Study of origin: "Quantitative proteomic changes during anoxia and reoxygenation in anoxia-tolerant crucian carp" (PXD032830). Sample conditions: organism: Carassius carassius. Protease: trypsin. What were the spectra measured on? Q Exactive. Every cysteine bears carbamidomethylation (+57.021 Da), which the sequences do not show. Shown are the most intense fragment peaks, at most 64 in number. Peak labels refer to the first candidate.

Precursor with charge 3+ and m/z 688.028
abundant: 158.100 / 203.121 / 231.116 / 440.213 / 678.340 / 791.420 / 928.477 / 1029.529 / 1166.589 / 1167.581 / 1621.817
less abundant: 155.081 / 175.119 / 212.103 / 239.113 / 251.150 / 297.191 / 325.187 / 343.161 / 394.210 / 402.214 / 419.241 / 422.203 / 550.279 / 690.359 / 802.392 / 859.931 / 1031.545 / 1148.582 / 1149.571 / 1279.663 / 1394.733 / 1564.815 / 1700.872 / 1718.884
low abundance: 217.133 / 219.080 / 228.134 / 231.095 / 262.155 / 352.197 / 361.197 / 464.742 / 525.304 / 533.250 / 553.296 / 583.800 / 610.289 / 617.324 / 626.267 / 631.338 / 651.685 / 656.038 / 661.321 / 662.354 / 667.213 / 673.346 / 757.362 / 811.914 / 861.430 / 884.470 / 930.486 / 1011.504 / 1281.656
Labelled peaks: 203.121 (a2), 928.477 (y7), 1029.529 (y8), 231.116 (b2), 440.213 (internal PGGID), 1166.589 (y9), 791.420 (y6), 678.340 (y5), 1621.817 (y14), 419.241 (y3), 859.931 (y15²⁺), 1279.663 (y10), 212.103 (internal PGG), 1700.872 (y15-H2O), 550.279 (y4), 1149.571 (y9-NH3), 402.214 (y3-NH3), 1718.884 (y15), 325.187 (internal IPGG), 1148.582 (y9-H2O), 175.119 (y1), 1031.545 (p²⁺), 251.150 (internal IH), 155.081 (internal PG), 343.161 (internal GGID), 1564.815 (y13), 239.113 (internal HT), 583.800 (y9²⁺), 228.134 (internal GGI), 661.321 (y5-NH3), 553.296 (internal PGGIDI), 352.197 (internal IHT), 1011.504 (y8-H2O), 464.742 (y7²⁺), 533.250 (y4-NH3), 631.338 (y10-H2O²⁺)
Best match: MVIPGGIDIHTHLQMPFR (0.99)
Monoisotopic mass: 2061.0652 Da | Share of listed intensity explained: 78% | Backbone bonds with an ion: 13 of 17 | Observed mass: 2061.062 Da